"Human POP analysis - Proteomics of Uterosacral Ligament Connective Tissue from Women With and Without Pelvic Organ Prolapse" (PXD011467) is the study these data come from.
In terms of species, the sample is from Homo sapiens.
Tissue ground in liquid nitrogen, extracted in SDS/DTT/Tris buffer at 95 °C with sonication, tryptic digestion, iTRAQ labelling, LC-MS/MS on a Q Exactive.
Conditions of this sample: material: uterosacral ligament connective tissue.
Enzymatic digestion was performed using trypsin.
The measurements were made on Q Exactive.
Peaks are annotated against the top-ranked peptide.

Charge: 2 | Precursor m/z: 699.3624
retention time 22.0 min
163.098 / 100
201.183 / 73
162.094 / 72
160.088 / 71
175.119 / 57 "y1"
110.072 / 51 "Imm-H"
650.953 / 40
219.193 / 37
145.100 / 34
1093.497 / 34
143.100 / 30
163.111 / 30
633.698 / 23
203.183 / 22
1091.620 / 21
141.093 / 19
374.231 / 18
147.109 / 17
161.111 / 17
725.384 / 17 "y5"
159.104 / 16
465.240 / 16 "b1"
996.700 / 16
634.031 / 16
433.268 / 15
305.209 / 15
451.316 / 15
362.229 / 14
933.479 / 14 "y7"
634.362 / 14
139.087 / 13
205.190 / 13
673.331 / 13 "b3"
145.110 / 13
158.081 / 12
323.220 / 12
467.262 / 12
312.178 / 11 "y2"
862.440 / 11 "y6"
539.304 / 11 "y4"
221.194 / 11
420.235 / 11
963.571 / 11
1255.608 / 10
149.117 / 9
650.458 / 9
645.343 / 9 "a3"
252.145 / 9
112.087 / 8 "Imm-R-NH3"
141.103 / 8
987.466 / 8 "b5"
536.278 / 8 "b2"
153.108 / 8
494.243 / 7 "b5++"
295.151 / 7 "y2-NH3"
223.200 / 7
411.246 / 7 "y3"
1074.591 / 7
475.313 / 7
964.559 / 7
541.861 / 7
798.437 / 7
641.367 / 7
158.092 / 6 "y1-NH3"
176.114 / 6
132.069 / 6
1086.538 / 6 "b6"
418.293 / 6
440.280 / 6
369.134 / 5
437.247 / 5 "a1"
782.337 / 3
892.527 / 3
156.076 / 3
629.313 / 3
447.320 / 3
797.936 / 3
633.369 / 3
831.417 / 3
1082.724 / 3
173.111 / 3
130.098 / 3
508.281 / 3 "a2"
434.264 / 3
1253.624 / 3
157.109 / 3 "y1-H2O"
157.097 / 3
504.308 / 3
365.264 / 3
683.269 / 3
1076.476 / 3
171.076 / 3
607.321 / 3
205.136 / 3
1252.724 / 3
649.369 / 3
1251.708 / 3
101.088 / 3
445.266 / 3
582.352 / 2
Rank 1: [iTRAQ8plex]-C[Carbamidomethyl]AHWQVHR
Posterior probability: 0.99
Chemical formula: C54[13C]7H92N21[15N]O14S | Calculated mass: 1396.7089 Da | Mass error: +0.9 ppm | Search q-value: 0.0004 | From protein: Collagen alpha-1(XIV) chain (COL14A1, Q05707) | Protein positions: 936-943 | Species: Homo sapiens | Observed mass: 1396.710 Da | Cleavage: one end was not made by the enzyme | Order taken from the database: none